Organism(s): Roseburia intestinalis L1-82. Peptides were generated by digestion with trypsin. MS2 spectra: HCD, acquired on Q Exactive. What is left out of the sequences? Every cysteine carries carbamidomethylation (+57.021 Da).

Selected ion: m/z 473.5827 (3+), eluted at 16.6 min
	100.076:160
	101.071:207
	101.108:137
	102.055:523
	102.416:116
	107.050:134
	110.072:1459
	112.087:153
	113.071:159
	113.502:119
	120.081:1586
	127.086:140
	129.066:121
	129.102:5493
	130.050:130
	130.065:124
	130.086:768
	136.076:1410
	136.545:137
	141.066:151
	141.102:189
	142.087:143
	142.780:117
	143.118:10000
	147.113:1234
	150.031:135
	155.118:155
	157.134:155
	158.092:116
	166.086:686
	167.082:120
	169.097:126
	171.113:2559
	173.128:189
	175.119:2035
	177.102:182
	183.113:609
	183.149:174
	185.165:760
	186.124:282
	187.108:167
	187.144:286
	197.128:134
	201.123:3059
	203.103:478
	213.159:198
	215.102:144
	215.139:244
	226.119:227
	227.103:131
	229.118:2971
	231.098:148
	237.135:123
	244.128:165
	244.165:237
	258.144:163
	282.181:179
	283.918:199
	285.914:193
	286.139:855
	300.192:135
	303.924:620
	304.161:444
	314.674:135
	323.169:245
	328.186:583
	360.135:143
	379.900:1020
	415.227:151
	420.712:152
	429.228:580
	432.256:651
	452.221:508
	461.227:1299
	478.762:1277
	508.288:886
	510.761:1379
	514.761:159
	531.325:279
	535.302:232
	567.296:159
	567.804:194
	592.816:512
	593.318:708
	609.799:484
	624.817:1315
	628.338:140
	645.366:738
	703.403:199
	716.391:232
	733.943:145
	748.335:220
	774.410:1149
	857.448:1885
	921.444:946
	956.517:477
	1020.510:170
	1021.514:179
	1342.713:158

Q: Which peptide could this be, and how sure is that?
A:
- AVDLVM(ox)ENVKER [very high]

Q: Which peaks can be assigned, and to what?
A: y(1) +R at 175.119, y(2) +E at 304.161, y(3) +K at 432.256, y(4) +V at 531.325, y(5) +N at 645.366, y(6) +E at 774.410, y(7) +M(ox) at 921.444, y(7)^2 at 461.227, y(8) +V at 1020.510, y(8)^2 at 510.761, y(10)^2 +DL at 624.817, b(2) +AV at 171.113, b(3) +D at 286.139, y(1)-NH3 at 158.092, y(3)-NH3 at 415.227, y(5)-NH3 at 628.338, y(5)-NH3^2 at 314.674, y(7)-CH4SO at 857.448, y(7)-CH4SO^2 at 429.228, y(7)-H2O^2 at 452.221, y(8)-CH4SO at 956.517, y(8)-CH4SO^2 at 478.762, y(10)-CH4SO^2 at 592.816, a(2) at 143.118, a(3) at 258.144, internal-VDL at 328.186, immonium K at 101.108, immonium E at 102.055, immonium R-NH3 at 112.087, y(10)-CH4SO^2 13C at 593.318, y(8) 13C at 1021.514

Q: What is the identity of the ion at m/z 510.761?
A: That's y(8)^2 at m/z 510.761, in other words the last 8 residues (VMENVKER), charge 2+.

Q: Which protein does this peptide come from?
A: Trigger factor (tig, C7GE02), residues 417 to 428.

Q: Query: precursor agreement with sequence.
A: That is an error of +1.9 ppm, since the calculated m/z is 473.5818.

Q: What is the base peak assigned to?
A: m/z 143.118 is assigned as a(2), that is, the first 2 residues (AV), charge 1+, minus CO.